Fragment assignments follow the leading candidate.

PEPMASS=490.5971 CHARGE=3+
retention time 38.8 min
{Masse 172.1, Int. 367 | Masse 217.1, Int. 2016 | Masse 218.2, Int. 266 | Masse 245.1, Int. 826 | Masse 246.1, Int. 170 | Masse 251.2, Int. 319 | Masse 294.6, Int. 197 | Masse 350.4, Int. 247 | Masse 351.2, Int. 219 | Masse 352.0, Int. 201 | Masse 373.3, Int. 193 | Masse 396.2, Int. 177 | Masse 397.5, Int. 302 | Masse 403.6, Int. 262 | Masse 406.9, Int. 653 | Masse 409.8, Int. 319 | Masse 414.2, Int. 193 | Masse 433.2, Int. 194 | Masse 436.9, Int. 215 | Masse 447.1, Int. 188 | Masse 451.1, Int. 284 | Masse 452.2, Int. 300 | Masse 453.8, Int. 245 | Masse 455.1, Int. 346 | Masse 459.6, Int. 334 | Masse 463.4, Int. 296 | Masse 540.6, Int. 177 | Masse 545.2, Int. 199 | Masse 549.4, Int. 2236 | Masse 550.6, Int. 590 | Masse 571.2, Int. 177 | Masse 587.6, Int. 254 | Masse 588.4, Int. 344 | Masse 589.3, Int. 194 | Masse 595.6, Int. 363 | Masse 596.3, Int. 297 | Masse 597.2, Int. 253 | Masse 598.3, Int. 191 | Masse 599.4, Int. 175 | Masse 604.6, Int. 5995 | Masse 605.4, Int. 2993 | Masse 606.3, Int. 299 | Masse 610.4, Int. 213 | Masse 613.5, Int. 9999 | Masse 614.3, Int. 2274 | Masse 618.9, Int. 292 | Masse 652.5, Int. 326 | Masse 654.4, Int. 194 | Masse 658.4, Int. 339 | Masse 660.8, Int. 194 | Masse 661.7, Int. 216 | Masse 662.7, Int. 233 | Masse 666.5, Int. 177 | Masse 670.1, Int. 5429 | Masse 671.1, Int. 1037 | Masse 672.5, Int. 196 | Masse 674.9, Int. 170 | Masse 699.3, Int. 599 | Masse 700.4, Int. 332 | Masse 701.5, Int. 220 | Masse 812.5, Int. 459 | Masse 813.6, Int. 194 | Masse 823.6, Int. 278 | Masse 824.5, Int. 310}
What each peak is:
699.3  y6
350.4  y6(2+)
812.5  y7
406.9  y7(2+)
463.4  y8(2+)
549.4  y10(2+)
613.5  y11(2+)
670.1  y12(2+)
245.1  b2
658.4  b6
618.9  b11(2+)
604.6  y11-H2O(2+)
217.1  a2 or y2-NH3
700.4  y6 iso1
813.6  y7 iso1
Hits:
1. MLQDGILTNHLSK (confidence 0.99)
Chemical formula: C63H108N18O20S
Mass error: -0.9 ppm
Explained intensity: 63%
Cleavages seen: 7 of 12
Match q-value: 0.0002
Protein: Ankyrin repeat domain-containing protein 26 (ANKRD26, Q9UPS8)
Location: 873-885
Order not fixed by the main ion series: D4-G5, T8-L11, S12-K13

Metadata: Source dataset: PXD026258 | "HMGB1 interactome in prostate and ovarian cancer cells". Origin (species): Homo sapiens. Sample details: material: cancer cells. Proteolysis: trypsin. Note that the data were acquired on LTQ Orbitrap Velos with CID fragmentation. Low-resolution MS/MS; allow 0.5 m/z on fragment masses.